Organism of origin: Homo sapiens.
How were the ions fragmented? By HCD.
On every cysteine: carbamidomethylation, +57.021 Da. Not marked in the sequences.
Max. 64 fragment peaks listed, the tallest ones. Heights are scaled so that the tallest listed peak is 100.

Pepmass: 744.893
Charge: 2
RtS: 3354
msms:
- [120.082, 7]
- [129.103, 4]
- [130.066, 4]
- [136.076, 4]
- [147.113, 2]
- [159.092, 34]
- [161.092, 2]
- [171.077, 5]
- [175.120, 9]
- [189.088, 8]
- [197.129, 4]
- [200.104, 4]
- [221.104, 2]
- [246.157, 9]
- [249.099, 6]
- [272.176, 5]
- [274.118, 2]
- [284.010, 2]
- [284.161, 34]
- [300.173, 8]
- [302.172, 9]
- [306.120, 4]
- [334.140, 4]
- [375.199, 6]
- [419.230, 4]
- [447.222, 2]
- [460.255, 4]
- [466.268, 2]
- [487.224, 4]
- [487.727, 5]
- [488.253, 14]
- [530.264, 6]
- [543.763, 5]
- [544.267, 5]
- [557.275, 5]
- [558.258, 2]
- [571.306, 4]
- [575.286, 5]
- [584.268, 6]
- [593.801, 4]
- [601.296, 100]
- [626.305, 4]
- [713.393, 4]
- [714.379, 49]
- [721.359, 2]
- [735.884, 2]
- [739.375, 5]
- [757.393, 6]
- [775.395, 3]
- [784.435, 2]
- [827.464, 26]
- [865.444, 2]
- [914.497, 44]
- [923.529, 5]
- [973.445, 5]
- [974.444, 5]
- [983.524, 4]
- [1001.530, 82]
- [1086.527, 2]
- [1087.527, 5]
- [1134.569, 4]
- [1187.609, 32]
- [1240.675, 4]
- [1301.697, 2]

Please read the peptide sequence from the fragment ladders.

The precursor at m/z 744.893 with charge 2+ has a neutral mass of 1487.771 Da.

y fragments, read from the C-terminus, starting with one water and one proton (19.018):
y1 175.120: +156.102 = R
y2 246.157: +71.037 = A
y3 375.199: +129.042 = E
y5 601.296: +226.097 = a gap, perhaps E + P
y6 714.379: +113.083 = L/I
y7 827.464: +113.085 = L/I
y8 914.497: +87.033 = S
y9 1001.530: +87.033 = S
y10 1187.609: +186.079 = W
Mass difference, last y ion to MH+: 301.17 = a stretch that the mass alone does not identify

b ladder, starting at 1.007 for a proton, read from the N-terminus:
b2 189.088: +188.081 = a gap, perhaps G + M, or S + T
b3 302.172: +113.084 = L/I
b4 488.253: +186.081 = W
b5 575.286: +87.033 = S
b7 775.395: +200.109 = a gap, perhaps L/I + S, or T + V

These singly charged ions give only part of the sequence: (188.081 Da)LWSSLL(226.097 Da)EAR. L = Leu or Ile.

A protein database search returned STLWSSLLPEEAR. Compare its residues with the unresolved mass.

188.081: ST, 188.080 by calculation
226.097: PE, 226.095 by calculation
Calculated mass 1487.762 Da; observed 1487.771 Da.

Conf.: firm, 99%
Assigned peaks: 159.09 (Imm-W), 161.09 (a2), 171.08 (b2-H2O), 175.12 (y1), 189.09 (b2), 246.16 (y2), 272.18 (internal LW-CO), 274.12 (internal WS), 284.16 (b3-H2O), 300.17 (internal LW), 302.17 (b3), 375.20 (y3), 460.26 (a4), 488.25 (b4), 557.28 (b5-H2O), 575.29 (b5), 584.27 (y5-NH3), 601.30 (y5), 714.38 (y6), 735.88 (precursor-H2O^2), 757.39 (b7-H2O), 775.40 (b7), 827.46 (y7), 914.50 (y8), 983.52 (y9-H2O), 1001.53 (y9), 1187.61 (y10)